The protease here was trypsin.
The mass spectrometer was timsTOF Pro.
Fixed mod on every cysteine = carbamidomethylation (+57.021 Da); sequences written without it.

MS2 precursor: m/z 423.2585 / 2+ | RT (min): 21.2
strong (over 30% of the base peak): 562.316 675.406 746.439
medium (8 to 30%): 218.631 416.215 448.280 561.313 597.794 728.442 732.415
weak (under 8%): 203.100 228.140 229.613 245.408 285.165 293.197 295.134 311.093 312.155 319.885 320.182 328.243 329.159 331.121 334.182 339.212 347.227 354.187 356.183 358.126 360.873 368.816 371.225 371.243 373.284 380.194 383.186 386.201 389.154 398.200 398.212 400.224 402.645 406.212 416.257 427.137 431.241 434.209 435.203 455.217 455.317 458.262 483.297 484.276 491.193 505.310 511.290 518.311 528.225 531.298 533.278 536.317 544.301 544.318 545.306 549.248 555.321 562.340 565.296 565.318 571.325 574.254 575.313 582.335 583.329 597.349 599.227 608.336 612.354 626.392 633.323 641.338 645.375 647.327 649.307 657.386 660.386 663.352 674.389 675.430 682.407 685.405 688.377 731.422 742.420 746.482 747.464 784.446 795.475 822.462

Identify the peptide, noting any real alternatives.
VALNTSLK
Estimated probability: 99%
Next best: none close

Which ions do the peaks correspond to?
347.227,y3
448.280,y4
562.316,y5
675.406,y6
746.439,y7
544.301,y5-H2O
657.386,y6-H2O
728.442,y7-H2O
416.215,internal LNTS